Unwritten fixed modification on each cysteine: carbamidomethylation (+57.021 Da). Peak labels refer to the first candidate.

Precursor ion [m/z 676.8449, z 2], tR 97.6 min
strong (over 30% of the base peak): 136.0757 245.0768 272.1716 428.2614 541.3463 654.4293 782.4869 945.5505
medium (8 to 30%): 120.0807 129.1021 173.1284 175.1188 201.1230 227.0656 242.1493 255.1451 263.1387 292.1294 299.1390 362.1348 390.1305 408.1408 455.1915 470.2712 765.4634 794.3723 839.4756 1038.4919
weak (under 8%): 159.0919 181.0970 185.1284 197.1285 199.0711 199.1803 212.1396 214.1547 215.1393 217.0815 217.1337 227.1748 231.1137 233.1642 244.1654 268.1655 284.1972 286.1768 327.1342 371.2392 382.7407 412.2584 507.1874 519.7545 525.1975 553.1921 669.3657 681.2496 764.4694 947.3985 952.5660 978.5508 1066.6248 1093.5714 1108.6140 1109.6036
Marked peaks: 136.0757 is Y immonium; 541.3463 is y5; 428.2614 is y4; 782.4869 is y7; 654.4293 is y6; 272.1716 is y2; 945.5505 is y8; 245.0768 is b2; 175.1188 is y1; 255.1451 is y2-NH3; 292.1294 is int YQ; 408.1408 is b3; 765.4634 is y7-NH3; 227.0656 is b2-H2O; 299.1390 is int YY-CO; 455.1915 is int YYQ; 390.1305 is b3-H2O; 242.1493 is int QI; 553.1921 is b4-H2O; 199.1803 is int IL-CO; 327.1342 is int YY; 217.0815 is a2; 371.2392 is y3; 1108.6140 is y9; 227.1748 is int IL; 197.1285 is int VP; 214.1547 is int QI-CO; 284.1972 is int ILG; 681.2496 is b5-H2O; 412.2584 is int QILG
Proposed peptide: EDYYQILGVPR
Probability: 99%
Molecular formula: C62H93N15O19 | Theoretical neutral mass: 1351.6772 Da | Precursor mass error: -1.5 ppm | Bonds covered: 9 of 10 | Species: Homo sapiens

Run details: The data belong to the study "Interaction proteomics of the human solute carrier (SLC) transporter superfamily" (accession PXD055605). The sample analysed here came from Homo sapiens. Recorded for this sample: strain: HEK 293 Jump In T-REx; material: cells; genotype: overexpression of strep-HA-tagged SLC15A3; treatment: doxycycline induction; dose: 1 µg/mL doxycycline; time: 24 h induction; medium: high-glucose DMEM with 10% FBS; extract: StrepTactin affinity purification. Digestion protease: trypsin. Run on Q Exactive, fragmented with HCD.